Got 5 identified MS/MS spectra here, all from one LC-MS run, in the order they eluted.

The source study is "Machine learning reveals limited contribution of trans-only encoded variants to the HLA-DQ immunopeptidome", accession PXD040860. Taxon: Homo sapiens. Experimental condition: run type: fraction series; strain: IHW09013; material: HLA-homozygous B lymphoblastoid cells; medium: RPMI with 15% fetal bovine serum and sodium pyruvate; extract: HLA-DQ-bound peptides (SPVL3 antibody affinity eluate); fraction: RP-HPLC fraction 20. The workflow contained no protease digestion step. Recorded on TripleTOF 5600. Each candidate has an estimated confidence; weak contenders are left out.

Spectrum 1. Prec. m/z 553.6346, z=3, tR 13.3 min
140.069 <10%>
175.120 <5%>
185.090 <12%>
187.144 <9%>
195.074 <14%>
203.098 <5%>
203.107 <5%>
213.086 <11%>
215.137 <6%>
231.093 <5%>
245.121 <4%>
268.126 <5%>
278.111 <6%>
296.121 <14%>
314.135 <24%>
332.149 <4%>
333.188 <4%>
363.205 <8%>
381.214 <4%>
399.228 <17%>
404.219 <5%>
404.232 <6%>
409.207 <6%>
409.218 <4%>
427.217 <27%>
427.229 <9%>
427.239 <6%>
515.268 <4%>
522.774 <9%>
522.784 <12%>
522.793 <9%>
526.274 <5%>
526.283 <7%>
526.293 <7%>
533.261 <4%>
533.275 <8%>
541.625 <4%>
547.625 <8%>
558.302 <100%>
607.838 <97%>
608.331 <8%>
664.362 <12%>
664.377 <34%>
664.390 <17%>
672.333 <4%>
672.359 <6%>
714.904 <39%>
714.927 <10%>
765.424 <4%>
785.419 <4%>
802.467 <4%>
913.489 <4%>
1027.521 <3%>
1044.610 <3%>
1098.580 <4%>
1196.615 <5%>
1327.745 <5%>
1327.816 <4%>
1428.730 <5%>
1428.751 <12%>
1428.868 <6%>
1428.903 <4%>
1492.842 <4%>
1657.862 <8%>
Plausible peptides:
  ETTLVANQLREAASR	0.99
Measured neutral mass: 1657.882 Da
Explained peaks:
140.069 <10%> [none]
175.120 <5%> [y1]
185.090 <12%> [none]
187.144 <9%> [TL-CO internal]
195.074 <14%> [none]
203.098 <5%> [none]
203.107 <5%> [a2]
213.086 <11%> [b2-H2O]
215.137 <6%> [TL internal]
231.093 <5%> [b2]
245.121 <4%> [y2-NH3]
268.126 <5%> [none]
278.111 <6%> [none]
296.121 <14%> [none]
314.135 <24%> [b3-H2O]
332.149 <4%> [b3]
333.188 <4%> [y3]
363.205 <8%> [none]
381.214 <4%> [none]
399.228 <17%> [none]
404.219 <5%> [y4]
404.232 <6%> [none]
409.207 <6%> [none]
409.218 <4%> [none]
427.217 <27%> [b4-H2O]
427.229 <9%> [ANQL internal]
427.239 <6%> [none]
515.268 <4%> [y5-H2O]
522.774 <9%> [none]
522.784 <12%> [y9 2+]
522.793 <9%> [none]
526.274 <5%> [none]
526.283 <7%> [b5-H2O]
526.293 <7%> [none]
533.261 <4%> [y5]
533.275 <8%> [none]
541.625 <4%> [none]
547.625 <8%> [p-H2O 3+]
558.302 <100%> [y10 2+]
607.838 <97%> [y11 2+]
608.331 <8%> [y11 2+ M+1]
664.362 <12%> [none]
664.377 <34%> [y12 2+]
664.390 <17%> [none]
672.333 <4%> [y6-NH3]
672.359 <6%> [none]
714.904 <39%> [y13 2+]
714.927 <10%> [none]
765.424 <4%> [y14 2+]
785.419 <4%> [y7-NH3]
802.467 <4%> [y7]
913.489 <4%> [y8-NH3]
1027.521 <3%> [y9-NH3]
1044.610 <3%> [none]
1098.580 <4%> [y10-NH3]
1196.615 <5%> [none]
1327.745 <5%> [y12]
1327.816 <4%> [none]
1428.730 <5%> [none]
1428.751 <12%> [none]
1428.868 <6%> [none]
1428.903 <4%> [none]
1492.842 <4%> [none]
1657.862 <8%> [none]

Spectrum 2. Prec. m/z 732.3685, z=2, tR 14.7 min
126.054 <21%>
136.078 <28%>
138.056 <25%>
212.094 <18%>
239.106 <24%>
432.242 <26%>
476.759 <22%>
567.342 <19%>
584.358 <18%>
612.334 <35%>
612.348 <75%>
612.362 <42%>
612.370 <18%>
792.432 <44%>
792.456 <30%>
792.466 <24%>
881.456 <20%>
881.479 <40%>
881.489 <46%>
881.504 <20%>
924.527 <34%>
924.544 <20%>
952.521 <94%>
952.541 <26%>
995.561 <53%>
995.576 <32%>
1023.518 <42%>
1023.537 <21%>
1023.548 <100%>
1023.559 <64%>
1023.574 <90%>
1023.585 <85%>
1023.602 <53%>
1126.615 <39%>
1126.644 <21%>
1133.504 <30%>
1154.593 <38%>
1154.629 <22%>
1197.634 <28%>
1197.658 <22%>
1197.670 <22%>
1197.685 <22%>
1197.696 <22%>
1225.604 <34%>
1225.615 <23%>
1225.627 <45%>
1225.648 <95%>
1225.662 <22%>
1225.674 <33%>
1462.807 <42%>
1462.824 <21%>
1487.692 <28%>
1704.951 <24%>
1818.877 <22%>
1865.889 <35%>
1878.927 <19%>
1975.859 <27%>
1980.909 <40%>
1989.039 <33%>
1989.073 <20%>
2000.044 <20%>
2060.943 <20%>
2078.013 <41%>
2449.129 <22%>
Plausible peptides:
  RVINEPTAAAMAYG	0.90
Measured neutral mass: 1462.722 Da
Explained peaks:
126.054 <21%> [none]
136.078 <28%> [imm Y]
138.056 <25%> [none]
212.094 <18%> [none]
239.106 <24%> [y2]
432.242 <26%> [b8-H2O 2+]
476.759 <22%> [b9 2+]
567.342 <19%> [none]
584.358 <18%> [a5]
612.334 <35%> [none]
612.348 <75%> [b5]
612.362 <42%> [none]
612.370 <18%> [none]
792.432 <44%> [b7-H2O]
792.456 <30%> [none]
792.466 <24%> [none]
881.456 <20%> [none]
881.479 <40%> [b8]
881.489 <46%> [none]
881.504 <20%> [none]
924.527 <34%> [a9]
924.544 <20%> [none]
952.521 <94%> [b9]
952.541 <26%> [none]
995.561 <53%> [a10]
995.576 <32%> [none]
1023.518 <42%> [none]
1023.537 <21%> [none]
1023.548 <100%> [none]
1023.559 <64%> [b10]
1023.574 <90%> [none]
1023.585 <85%> [none]
1023.602 <53%> [none]
1126.615 <39%> [a11]
1126.644 <21%> [none]
1133.504 <30%> [none]
1154.593 <38%> [b11]
1154.629 <22%> [none]
1197.634 <28%> [a12]
1197.658 <22%> [none]
1197.670 <22%> [none]
1197.685 <22%> [none]
1197.696 <22%> [none]
1225.604 <34%> [none]
1225.615 <23%> [none]
1225.627 <45%> [b12]
1225.648 <95%> [none]
1225.662 <22%> [none]
1225.674 <33%> [none]
1462.807 <42%> [none]
1462.824 <21%> [none]
1487.692 <28%> [none]
1704.951 <24%> [none]
1818.877 <22%> [none]
1865.889 <35%> [none]
1878.927 <19%> [none]
1975.859 <27%> [none]
1980.909 <40%> [none]
1989.039 <33%> [none]
1989.073 <20%> [none]
2000.044 <20%> [none]
2060.943 <20%> [none]
2078.013 <41%> [none]
2449.129 <22%> [none]

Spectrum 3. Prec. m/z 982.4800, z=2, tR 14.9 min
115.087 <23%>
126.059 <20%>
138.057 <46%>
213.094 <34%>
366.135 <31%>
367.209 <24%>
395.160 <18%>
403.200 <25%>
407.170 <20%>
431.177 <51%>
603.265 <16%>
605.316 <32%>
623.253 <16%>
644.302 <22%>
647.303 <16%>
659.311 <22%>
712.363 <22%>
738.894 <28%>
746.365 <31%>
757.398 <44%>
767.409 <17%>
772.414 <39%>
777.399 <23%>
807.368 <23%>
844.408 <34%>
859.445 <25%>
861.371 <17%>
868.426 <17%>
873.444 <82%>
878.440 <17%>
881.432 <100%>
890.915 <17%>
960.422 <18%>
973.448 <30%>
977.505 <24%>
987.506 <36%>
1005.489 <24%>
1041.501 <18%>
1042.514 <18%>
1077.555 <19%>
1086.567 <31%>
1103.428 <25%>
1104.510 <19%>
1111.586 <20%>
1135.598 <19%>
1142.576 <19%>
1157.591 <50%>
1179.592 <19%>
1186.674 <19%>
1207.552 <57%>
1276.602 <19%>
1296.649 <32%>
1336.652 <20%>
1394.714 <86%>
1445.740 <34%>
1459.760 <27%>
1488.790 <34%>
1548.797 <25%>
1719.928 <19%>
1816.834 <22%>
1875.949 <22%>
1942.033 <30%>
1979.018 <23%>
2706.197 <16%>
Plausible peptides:
  SDVGEYRAVTELGRPDAE	0.99
Measured neutral mass: 1962.945 Da
Explained peaks:
115.087 <23%> [none]
126.059 <20%> [none]
138.057 <46%> [none]
213.094 <34%> [none]
366.135 <31%> [none]
367.209 <24%> [none]
395.160 <18%> [none]
403.200 <25%> [none]
407.170 <20%> [none]
431.177 <51%> [y4]
603.265 <16%> [none]
605.316 <32%> [none]
623.253 <16%> [none]
644.302 <22%> [y6]
647.303 <16%> [none]
659.311 <22%> [none]
712.363 <22%> [none]
738.894 <28%> [y13 2+]
746.365 <31%> [none]
757.398 <44%> [y7]
767.409 <17%> [b14 2+]
772.414 <39%> [none]
777.399 <23%> [none]
807.368 <23%> [b7]
844.408 <34%> [none]
859.445 <25%> [none]
861.371 <17%> [b8-NH3]
868.426 <17%> [y8-H2O]
873.444 <82%> [b16 2+]
878.440 <17%> [b8]
881.432 <100%> [y16 2+]
890.915 <17%> [none]
960.422 <18%> [b9-NH3]
973.448 <30%> [p-H2O 2+]
977.505 <24%> [b9]
987.506 <36%> [y9]
1005.489 <24%> [none]
1041.501 <18%> [none]
1042.514 <18%> [none]
1077.555 <19%> [none]
1086.567 <31%> [y10]
1103.428 <25%> [none]
1104.510 <19%> [none]
1111.586 <20%> [none]
1135.598 <19%> [none]
1142.576 <19%> [none]
1157.591 <50%> [y11]
1179.592 <19%> [a11]
1186.674 <19%> [none]
1207.552 <57%> [b11]
1276.602 <19%> [none]
1296.649 <32%> [y12-NH3]
1336.652 <20%> [none]
1394.714 <86%> [none]
1445.740 <34%> [none]
1459.760 <27%> [y13-NH3]
1488.790 <34%> [none]
1548.797 <25%> [none]
1719.928 <19%> [none]
1816.834 <22%> [b17]
1875.949 <22%> [none]
1942.033 <30%> [none]
1979.018 <23%> [none]
2706.197 <16%> [none]

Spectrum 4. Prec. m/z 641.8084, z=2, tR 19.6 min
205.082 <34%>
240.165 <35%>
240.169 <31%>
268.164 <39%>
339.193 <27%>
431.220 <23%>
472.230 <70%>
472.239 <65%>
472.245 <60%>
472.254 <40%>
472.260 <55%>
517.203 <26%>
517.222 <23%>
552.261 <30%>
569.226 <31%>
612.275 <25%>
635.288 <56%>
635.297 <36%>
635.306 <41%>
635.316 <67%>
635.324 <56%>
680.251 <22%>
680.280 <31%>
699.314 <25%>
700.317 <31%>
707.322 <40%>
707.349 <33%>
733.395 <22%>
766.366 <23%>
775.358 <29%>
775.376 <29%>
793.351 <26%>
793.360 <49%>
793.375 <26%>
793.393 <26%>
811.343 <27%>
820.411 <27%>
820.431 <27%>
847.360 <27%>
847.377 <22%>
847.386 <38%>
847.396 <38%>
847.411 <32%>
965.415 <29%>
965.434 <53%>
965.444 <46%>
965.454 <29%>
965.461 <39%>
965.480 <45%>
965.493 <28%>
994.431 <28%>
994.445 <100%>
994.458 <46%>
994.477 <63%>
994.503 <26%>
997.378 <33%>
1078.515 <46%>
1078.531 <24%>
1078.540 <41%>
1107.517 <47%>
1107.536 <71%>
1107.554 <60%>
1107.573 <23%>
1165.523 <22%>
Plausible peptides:
  LSGGTTMYPGIAD	0.90
Measured neutral mass: 1281.602 Da
Explained peaks:
205.082 <34%> [y2]
240.165 <35%> [none]
240.169 <31%> [none]
268.164 <39%> [none]
339.193 <27%> [none]
431.220 <23%> [none]
472.230 <70%> [none]
472.239 <65%> [y5]
472.245 <60%> [none]
472.254 <40%> [none]
472.260 <55%> [none]
517.203 <26%> [none]
517.222 <23%> [none]
552.261 <30%> [none]
569.226 <31%> [none]
612.275 <25%> [none]
635.288 <56%> [none]
635.297 <36%> [none]
635.306 <41%> [y6]
635.316 <67%> [none]
635.324 <56%> [none]
680.251 <22%> [none]
680.280 <31%> [none]
699.314 <25%> [none]
700.317 <31%> [none]
707.322 <40%> [none]
707.349 <33%> [none]
733.395 <22%> [none]
766.366 <23%> [none]
775.358 <29%> [none]
775.376 <29%> [none]
793.351 <26%> [b8-H2O]
793.360 <49%> [none]
793.375 <26%> [none]
793.393 <26%> [none]
811.343 <27%> [none]
820.411 <27%> [none]
820.431 <27%> [none]
847.360 <27%> [none]
847.377 <22%> [none]
847.386 <38%> [none]
847.396 <38%> [none]
847.411 <32%> [none]
965.415 <29%> [none]
965.434 <53%> [none]
965.444 <46%> [b10]
965.454 <29%> [none]
965.461 <39%> [none]
965.480 <45%> [none]
965.493 <28%> [none]
994.431 <28%> [none]
994.445 <100%> [none]
994.458 <46%> [none]
994.477 <63%> [none]
994.503 <26%> [none]
997.378 <33%> [none]
1078.515 <46%> [none]
1078.531 <24%> [b11]
1078.540 <41%> [none]
1107.517 <47%> [none]
1107.536 <71%> [none]
1107.554 <60%> [none]
1107.573 <23%> [none]
1165.523 <22%> [none]

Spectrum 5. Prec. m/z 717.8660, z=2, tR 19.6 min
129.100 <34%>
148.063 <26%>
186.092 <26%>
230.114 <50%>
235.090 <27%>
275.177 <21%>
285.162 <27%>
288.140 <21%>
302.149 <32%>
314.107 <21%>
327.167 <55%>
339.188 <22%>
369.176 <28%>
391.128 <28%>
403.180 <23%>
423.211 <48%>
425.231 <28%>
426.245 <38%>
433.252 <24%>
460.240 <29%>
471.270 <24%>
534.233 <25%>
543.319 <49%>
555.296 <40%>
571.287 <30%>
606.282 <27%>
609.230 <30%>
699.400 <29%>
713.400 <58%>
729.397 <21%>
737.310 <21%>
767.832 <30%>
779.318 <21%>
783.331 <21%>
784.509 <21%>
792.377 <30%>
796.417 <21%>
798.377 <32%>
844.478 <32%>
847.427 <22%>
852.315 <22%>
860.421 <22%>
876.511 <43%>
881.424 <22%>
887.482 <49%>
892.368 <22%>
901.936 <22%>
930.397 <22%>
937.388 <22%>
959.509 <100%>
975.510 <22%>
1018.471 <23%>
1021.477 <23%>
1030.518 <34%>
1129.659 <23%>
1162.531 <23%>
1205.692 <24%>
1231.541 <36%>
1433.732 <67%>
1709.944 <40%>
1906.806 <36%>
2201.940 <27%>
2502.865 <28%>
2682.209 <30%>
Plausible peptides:
  TDKVVIGMDVAASE	0.95
Measured neutral mass: 1433.717 Da
Explained peaks:
129.100 <34%> [none]
148.063 <26%> [y1]
186.092 <26%> [none]
230.114 <50%> [AAS internal]
235.090 <27%> [y2]
275.177 <21%> [none]
285.162 <27%> [none]
288.140 <21%> [none]
302.149 <32%> [none]
314.107 <21%> [none]
327.167 <55%> [b3-H2O]
339.188 <22%> [none]
369.176 <28%> [none]
391.128 <28%> [none]
403.180 <23%> [none]
423.211 <48%> [none]
425.231 <28%> [none]
426.245 <38%> [b4-H2O]
433.252 <24%> [none]
460.240 <29%> [none]
471.270 <24%> [none]
534.233 <25%> [none]
543.319 <49%> [b5]
555.296 <40%> [none]
571.287 <30%> [none]
606.282 <27%> [none]
609.230 <30%> [none]
699.400 <29%> [none]
713.400 <58%> [b7]
729.397 <21%> [none]
737.310 <21%> [none]
767.832 <30%> [none]
779.318 <21%> [y8]
783.331 <21%> [none]
784.509 <21%> [none]
792.377 <30%> [none]
796.417 <21%> [none]
798.377 <32%> [none]
844.478 <32%> [b8]
847.427 <22%> [none]
852.315 <22%> [none]
860.421 <22%> [none]
876.511 <43%> [none]
881.424 <22%> [none]
887.482 <49%> [none]
892.368 <22%> [none]
901.936 <22%> [none]
930.397 <22%> [none]
937.388 <22%> [none]
959.509 <100%> [b9]
975.510 <22%> [none]
1018.471 <23%> [none]
1021.477 <23%> [none]
1030.518 <34%> [none]
1129.659 <23%> [none]
1162.531 <23%> [none]
1205.692 <24%> [none]
1231.541 <36%> [none]
1433.732 <67%> [none]
1709.944 <40%> [none]
1906.806 <36%> [none]
2201.940 <27%> [none]
2502.865 <28%> [none]
2682.209 <30%> [none]